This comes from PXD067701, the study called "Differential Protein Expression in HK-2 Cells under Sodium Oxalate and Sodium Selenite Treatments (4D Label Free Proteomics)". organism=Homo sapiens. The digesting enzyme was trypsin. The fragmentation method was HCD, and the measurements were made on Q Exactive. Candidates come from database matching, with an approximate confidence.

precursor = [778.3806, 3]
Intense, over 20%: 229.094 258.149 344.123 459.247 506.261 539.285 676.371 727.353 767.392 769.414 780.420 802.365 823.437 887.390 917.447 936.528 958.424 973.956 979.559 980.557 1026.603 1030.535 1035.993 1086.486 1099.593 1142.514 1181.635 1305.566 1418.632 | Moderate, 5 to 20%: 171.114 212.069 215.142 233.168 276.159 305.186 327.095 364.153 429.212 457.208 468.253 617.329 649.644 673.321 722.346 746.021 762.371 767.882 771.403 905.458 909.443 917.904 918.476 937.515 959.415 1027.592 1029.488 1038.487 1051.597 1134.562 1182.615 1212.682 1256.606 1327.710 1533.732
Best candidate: FTDVATGSLGQGLGAAC[+57.0215]GMAYTGK, 90%
PTMs: carbamidomethylation on C17
Chemical formula: C99H157N27O34S2
Calculated mass: 2332.0828 Da
Error: +15.9 ppm
Matched intensity: 14%
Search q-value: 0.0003
From protein: Transketolase (TKT, P29401)
Protein positions: 117-140
Peptide ends: one end was not made by the enzyme
Stretches of unproven order: F1-D3, V4-Q11, G14-A15, G18-M19, T22-K24
Assignments:
ion	m/z
y3	305.186
b3	364.153
y4	468.253
y5	539.285
y7	727.353
y8	887.390
y9	958.424
y11	1086.486
b12	1134.562
y13	1256.606